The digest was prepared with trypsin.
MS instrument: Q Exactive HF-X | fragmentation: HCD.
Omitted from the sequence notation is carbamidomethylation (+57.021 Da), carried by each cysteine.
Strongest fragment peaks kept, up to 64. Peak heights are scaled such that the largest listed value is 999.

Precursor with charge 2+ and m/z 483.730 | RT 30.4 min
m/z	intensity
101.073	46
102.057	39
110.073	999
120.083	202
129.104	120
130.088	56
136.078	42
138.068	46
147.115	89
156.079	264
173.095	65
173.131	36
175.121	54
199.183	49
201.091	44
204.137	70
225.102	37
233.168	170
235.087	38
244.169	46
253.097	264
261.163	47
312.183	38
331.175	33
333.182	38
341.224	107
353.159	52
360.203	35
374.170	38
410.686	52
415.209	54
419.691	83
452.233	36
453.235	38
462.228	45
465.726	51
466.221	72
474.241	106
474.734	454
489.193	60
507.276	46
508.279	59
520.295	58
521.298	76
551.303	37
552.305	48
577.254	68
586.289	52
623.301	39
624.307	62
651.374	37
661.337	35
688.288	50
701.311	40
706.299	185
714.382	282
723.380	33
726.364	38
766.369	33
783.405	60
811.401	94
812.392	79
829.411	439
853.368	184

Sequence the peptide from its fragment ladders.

The precursor has m/z 483.730 and charge 2+, which gives a neutral mass of 965.445 Da.

y series | from C-terminus | start H2O + H+ (19.018):
y1 147.115: +128.097 = K
y2 204.137: +57.022 = G
y3 333.182: +129.045 = E
y4 462.228: +129.046 = E
y5 577.254: +115.026 = D
y6 706.299: +129.045 = E
y7 853.368: +147.069 = F
Spacing between the final y ion and MH+: 113.08 = L/I

The match is the peptide IFEDEEGK. Its calculated mass is 965.434 Da. These steps cannot tell L from I.

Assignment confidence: very strong
Fragment annotation: E immonium 102.057 | F immonium 120.083 | y1-H2O 129.104 | y1-NH3 130.088 | y1 147.115 | y2 204.137 | a2 233.168 | b2 261.163 | y3 333.182 | y4 462.228 | y5 577.254 | y6-H2O 688.288 | y6 706.299 | y7 853.368